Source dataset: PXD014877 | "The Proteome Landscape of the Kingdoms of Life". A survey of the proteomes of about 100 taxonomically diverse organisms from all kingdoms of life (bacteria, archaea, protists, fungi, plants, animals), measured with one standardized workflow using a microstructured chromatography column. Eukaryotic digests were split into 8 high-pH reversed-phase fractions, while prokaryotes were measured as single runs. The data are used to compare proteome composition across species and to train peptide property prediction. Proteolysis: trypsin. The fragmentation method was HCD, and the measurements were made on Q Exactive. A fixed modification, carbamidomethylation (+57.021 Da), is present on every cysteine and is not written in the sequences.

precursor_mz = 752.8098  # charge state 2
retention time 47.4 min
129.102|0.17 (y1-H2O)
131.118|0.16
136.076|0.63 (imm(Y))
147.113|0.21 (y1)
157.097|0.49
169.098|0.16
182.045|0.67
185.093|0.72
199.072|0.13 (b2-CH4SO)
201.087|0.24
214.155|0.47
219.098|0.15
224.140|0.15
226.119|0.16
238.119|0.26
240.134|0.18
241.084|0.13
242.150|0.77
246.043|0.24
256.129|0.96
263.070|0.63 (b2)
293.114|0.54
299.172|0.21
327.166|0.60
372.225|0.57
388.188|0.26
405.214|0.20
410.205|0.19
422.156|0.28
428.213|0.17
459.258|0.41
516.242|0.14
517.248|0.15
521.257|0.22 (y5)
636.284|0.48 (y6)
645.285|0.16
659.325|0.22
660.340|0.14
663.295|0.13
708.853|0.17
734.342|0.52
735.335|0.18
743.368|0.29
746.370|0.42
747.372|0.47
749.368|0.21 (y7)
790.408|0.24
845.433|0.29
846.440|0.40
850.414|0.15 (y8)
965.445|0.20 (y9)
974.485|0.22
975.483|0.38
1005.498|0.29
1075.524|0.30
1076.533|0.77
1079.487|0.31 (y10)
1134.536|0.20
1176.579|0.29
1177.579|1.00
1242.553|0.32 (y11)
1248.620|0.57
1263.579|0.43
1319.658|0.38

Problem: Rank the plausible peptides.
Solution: DM(ox)YNDTLN(deam)GSTEK 99%

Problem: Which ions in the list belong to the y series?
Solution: y1, y5, y6, y7, y8, y9, y10 and y11.

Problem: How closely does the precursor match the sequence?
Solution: Expected m/z 752.8090; deviation +1.0 ppm.

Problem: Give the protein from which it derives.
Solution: KH domain-containing RNA-binding protein QKI (QKI, Q9YH18, Gallus gallus), residues 55 to 67 (other genes whose proteins hold it: 8).

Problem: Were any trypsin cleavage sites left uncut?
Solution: No, none.